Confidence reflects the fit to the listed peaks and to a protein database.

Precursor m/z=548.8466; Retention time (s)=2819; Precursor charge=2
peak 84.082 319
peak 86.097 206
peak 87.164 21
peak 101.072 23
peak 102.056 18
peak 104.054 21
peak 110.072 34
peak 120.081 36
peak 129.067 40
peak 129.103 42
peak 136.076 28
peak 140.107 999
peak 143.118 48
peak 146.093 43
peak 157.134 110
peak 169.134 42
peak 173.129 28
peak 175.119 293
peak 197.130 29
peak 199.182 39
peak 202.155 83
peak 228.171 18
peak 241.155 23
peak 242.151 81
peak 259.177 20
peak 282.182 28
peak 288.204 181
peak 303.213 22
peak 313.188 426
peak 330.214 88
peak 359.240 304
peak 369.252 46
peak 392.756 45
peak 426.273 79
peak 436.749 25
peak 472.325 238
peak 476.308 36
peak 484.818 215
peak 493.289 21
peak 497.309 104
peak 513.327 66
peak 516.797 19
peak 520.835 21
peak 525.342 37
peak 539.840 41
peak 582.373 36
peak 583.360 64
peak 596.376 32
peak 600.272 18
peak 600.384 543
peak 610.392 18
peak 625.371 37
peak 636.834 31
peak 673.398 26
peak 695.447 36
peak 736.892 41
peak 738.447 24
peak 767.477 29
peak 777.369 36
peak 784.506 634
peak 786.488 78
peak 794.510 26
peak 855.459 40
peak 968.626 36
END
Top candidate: AGK[Propionyl]K[Propionyl]QLALR (confidence 0.90)
Mods: propionylation on K3 and propionylation on K4
Molecular formula: C49H89N15O13
Calculated monoisotopic mass: 1095.6764 Da
Precursor error: +2.0 ppm
Matched intensity: 59%
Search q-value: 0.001
Protein: Charged multivesicular body protein 7 (CHMP7, Q8WUX9)
Protein positions: 275-283
Taxon: Homo sapiens
Stretches of unproven order: none
Fragment ions:
- L/I immonium, 86.097
- a2+, 101.072
- b2+, 129.067
- y1+, 175.119
- int. GK[Propionyl], 242.151
- y2+, 288.204
- b3+, 313.188
- y3+, 359.240
- int. K[Propionyl]K[Propionyl], 369.252
- y6++, 392.756
- int. GK[Propionyl]K[Propionyl], 426.273
- y4+, 472.325
- y7-NH3++, 476.308
- y7++, 484.818
- b4+, 497.309
- y8++, 513.327
- parent-H2O++, 539.840
- y5-NH3+, 583.360
- y5+, 600.384
- int. K[Propionyl]K[Propionyl]QL, 610.392
- b5+, 625.371
- b6+, 738.447
- y6-NH3+, 767.477
- y6+, 784.506
- y7+, 968.626

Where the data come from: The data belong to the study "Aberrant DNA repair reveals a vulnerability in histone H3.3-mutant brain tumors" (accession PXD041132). The biological source of the sample is Homo sapiens. Experimental condition: strain: U2OS; material: cells (histone gel bands from total extract). Enzyme: trypsin. MS instrument: Q Exactive HF | fragmentation: HCD.